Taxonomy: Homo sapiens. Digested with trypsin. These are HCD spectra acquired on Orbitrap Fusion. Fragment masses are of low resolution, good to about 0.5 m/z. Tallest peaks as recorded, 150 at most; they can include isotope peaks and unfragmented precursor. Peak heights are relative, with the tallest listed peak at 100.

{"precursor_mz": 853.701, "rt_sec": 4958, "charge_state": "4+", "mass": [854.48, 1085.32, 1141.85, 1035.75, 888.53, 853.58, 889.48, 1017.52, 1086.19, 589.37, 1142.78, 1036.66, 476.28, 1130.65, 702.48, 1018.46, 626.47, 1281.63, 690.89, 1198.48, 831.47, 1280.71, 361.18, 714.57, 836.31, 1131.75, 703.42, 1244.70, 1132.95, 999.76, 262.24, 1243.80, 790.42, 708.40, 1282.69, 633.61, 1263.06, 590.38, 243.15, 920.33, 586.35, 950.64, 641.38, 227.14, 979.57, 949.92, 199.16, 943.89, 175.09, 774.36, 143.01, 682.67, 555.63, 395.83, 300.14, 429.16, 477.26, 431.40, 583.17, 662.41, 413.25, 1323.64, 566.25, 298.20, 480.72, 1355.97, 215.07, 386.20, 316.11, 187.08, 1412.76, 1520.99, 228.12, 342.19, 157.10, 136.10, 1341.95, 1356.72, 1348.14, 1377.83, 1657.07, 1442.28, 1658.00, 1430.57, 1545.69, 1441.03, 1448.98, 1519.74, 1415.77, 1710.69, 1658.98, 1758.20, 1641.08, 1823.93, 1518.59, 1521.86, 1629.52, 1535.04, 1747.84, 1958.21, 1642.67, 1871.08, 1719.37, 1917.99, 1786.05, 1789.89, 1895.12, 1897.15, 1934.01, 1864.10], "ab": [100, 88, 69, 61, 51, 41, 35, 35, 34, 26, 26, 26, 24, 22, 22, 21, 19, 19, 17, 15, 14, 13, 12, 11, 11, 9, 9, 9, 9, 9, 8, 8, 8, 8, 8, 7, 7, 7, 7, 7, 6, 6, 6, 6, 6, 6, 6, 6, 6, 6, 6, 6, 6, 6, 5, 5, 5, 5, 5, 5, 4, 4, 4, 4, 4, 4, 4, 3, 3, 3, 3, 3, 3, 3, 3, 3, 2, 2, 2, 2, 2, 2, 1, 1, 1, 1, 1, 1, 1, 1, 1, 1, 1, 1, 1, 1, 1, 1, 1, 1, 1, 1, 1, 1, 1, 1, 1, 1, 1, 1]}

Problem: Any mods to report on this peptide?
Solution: No, there is none to report.

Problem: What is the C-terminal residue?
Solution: Arginine, i.e. R.

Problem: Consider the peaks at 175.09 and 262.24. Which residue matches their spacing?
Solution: It works out to 87.15, which fits serine (S) (residue mass 87.03).

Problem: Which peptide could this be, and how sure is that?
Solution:
1. AVQSVRLPGAWDPAAHQGGNGVLLEGELIDVSR 0.99

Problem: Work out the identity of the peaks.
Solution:
ion	m/z
b(22)(2+)	1085.32
b(23)(2+)	1141.85
b(21)(2+)	1035.75
y(8)	888.53
y(8) 13C	889.48
y(9)	1017.52
y(5)	589.37
y(4)	476.28
y(10)	1130.65
y(6)	702.48
y(9) 13C	1018.46
y(25)(2+)	1281.63
b(21)(3+)	690.89
b(24)(2+)	1198.48
y(7)	831.47
b(12)	1280.71
y(3)	361.18
y(10) 13C	1131.75
y(6) 13C	703.42
y(2)	262.24
y(11)	1243.80
b(25)(2+)	1263.06
y(5) 13C	590.38
b(5)(2+)	243.15
b(6)	641.38
b(10)	979.57
b(19)(2+)	949.92
y(1)	175.09
y(4) 13C	477.26
b(27)(2+)	1355.97
b(4)	386.20
y(1)-18	157.10
b(13)	1377.83

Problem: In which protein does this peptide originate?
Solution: Arpin (ARPIN, Q7Z6K5), residues 14 to 46.

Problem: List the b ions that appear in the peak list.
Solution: b4, b5, b6, b10, b12, b13, b19, b21, b22, b23, b24, b25 and b27.

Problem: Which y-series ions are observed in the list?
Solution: y1, y2, y3, y4, y5, y6, y7, y8, y9, y10, y11 and y25.